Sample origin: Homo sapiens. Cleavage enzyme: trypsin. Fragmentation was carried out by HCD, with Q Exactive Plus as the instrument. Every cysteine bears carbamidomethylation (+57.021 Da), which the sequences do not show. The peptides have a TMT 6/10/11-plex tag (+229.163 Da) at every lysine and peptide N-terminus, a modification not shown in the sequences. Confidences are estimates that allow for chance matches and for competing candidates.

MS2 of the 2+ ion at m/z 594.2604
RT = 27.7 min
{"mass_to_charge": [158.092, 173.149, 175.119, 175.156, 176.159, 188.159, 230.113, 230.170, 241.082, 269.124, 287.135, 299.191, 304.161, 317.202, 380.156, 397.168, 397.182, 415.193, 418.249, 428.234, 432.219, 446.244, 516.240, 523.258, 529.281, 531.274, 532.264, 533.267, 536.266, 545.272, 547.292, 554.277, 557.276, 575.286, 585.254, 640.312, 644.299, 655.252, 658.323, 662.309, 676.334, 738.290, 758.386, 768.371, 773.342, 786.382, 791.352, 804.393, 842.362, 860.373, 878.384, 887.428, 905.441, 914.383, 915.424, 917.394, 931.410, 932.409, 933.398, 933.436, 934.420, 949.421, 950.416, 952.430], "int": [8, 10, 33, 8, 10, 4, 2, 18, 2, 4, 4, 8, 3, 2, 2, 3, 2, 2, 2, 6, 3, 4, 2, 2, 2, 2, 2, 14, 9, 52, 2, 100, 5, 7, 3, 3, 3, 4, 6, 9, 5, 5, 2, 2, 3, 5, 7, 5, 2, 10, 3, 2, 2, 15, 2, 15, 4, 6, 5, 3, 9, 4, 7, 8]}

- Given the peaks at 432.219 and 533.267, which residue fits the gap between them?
  Gap 101.048: threonine (T), residue mass 101.048.

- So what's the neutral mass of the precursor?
  The value is 1186.506 Da, the product of (m/z − 1.00728) and 2.

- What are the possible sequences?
  S[+79.9663]EETQER
ID confidence: 0.99

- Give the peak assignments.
  545.272 [precursor-H3PO4++]; 175.119 [y(1)]; 230.170 [whole tag]; 533.267 [y(4)]; 662.309 [y(5)]; 158.092 [y(1)-NH3]; 791.352 [y(6)]; 428.234 [b(2)-H3PO4]; 658.323 [b(4)-H3PO4]; 786.382 [b(5)-H3PO4]; 557.276 [b(3)-H3PO4]; 738.290 [b(4)-H2O]; 287.135 [y(2)-NH3]; 655.252 [b(3)]; 304.161 [y(2)]; 644.299 [y(5)-H2O]; 432.219 [y(3)]; 397.168 [b(1)]; 585.254 [precursor-H2O++]; 773.342 [y(6)-H2O]; 415.193 [y(3)-NH3]; 915.424 [b(6)-H3PO4]; 516.240 [y(4)-NH3]

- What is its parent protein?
  Eukaryotic translation initiation factor 4B (EIF4B, P23588), residues 409 to 415.

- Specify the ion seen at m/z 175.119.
  m/z 175.119: y(1), the last residue (R), charge 1+.

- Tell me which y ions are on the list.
  y1, y2, y3, y4, y5 and y6.